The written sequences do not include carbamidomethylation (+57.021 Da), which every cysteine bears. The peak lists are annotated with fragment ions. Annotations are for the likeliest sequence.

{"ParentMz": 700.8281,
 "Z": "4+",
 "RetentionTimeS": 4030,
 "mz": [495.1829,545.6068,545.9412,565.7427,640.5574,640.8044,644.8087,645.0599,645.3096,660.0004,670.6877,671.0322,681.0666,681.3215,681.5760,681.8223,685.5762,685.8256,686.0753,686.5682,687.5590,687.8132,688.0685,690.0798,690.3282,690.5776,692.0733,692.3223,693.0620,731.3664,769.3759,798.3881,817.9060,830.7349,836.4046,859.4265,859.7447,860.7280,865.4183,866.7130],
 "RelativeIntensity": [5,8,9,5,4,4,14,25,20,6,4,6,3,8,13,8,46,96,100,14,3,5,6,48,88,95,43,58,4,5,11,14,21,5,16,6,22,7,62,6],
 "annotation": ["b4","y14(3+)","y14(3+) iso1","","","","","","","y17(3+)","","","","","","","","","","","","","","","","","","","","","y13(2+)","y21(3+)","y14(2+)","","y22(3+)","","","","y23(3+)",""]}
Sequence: [+43.0058]-YSNSDNVETIPNSGHMEEPRKPQK
Confidence: 35%

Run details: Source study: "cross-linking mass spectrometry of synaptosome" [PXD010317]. The sample comes from Mus musculus. Sample conditions: run type: fraction series; strain: C57BL/6; material: hippocampus; extract: synaptosome fraction; treatment: DSSO cross-linking; fraction: SCX fraction 18. The peptides come from proteins digested with trypsin. The spectra come from LTQ Orbitrap Elite, and fragmentation was by CID.